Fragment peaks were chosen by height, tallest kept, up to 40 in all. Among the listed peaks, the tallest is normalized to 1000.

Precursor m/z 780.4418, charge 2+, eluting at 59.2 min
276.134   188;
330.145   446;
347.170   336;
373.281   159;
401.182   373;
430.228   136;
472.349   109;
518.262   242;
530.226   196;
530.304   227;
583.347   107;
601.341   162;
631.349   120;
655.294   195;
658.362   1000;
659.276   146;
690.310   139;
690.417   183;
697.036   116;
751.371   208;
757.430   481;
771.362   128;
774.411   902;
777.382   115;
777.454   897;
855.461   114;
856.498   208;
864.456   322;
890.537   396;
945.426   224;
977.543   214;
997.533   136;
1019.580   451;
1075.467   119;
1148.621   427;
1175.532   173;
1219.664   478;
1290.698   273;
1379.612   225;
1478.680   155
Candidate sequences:
  VIEQLLLQETFAR, fairly high
Modified residues: none
Elemental formula: C71H118N18O21
Precursor mass error: -1.8 ppm
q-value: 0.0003
Precursor neutral mass: 1558.869 Da
Residues whose order the peaks leave open: V1-L5, Q8-R13
Ions assigned: 751.371 y6, 864.456 y7, 977.543 y8, 583.347 b5, 601.341 y10-NH3^2

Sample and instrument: In terms of species, the sample is from Arabidopsis thaliana. Experimental condition: extract: IgG bead affinity purification, in-gel tryptic digest. Proteolysis: trypsin. The mass spectrometer used for acquisition was maXis.